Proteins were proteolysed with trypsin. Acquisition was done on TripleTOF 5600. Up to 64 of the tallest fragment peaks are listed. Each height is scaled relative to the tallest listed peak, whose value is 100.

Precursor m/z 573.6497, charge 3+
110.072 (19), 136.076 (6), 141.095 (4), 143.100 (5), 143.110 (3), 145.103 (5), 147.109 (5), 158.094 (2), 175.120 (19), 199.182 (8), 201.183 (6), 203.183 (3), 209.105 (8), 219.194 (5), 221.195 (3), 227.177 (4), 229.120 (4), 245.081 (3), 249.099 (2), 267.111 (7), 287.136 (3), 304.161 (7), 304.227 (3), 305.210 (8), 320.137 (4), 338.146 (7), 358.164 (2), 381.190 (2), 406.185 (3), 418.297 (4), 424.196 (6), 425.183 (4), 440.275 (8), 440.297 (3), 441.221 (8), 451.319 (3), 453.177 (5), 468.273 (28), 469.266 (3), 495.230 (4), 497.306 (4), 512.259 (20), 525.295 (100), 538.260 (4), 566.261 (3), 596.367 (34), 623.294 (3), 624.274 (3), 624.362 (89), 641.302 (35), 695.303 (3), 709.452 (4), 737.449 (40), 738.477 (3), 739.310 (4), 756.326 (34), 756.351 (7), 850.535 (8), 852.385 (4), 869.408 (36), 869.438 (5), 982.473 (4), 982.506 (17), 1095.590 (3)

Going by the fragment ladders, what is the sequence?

Converting the precursor at m/z 573.6497 (3+) to neutral mass gives 1717.927 Da.

y series (read from the C-terminus; start 19.018, water plus a proton):
y1 175.120: +156.102 = R
y2 304.161: +129.041 = E
y3 441.221: +137.060 = H
y4 512.259: +71.038 = A
y5 641.302: +129.043 = E
y6 756.326: +115.024 = D
y7 869.408: +113.082 = L/I
y8 982.506: +113.098 = L/I
y9 1095.590: +113.084 = L/I
Taking the last y ion from MH+ leaves 623.34 = an unassigned stretch

b fragments, read from the N-terminus, starting with one proton (1.007):
b1 468.273: +467.266 = Y with the terminal +304.21
b2 525.295: +57.022 = G
b3 624.362: +99.067 = V
b4 737.449: +113.087 = L/I
b5 850.535: +113.086 = L/I

The peptide in the match is [iTRAQ8plex]-YGVIILDEAHER, at 1717.931 Da by calculation. The ladders do not distinguish L from I.

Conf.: confident, 99%
Annotated peaks: 525.295 (b2) | 624.362 (b3) | 737.449 (b4) | 869.408 (y7) | 641.302 (y5) | 596.367 (a3) | 756.326 (y6) | 468.273 (b1) | 512.259 (y4) | 110.072 (imm(H)) | 175.120 (y1) | 982.506 (y8) | 441.221 (y3) | 440.275 (a1) | 199.182 (internal II-CO) | 850.535 (b5) | 305.210 (intact tag) | 209.105 (internal AH) | 338.146 (internal EAH) | 304.161 (y2) | 267.111 (internal HE) | 136.076 (imm(Y)) | 424.196 (y3-NH3) | 495.230 (y4-NH3) | 497.306 (a2) | 852.385 (y7-NH3) | 739.310 (y6-NH3) | 709.452 (a4) | 227.177 (internal II) | 320.137 (internal EAH-H2O) | 229.120 (internal LD) | 623.294 (y5-H2O) | 1095.590 (y9) | 624.274 (y5-NH3) | 287.136 (y2-NH3) | 249.099 (internal HE-H2O) | 158.094 (y1-NH3) | 358.164 (internal LDE)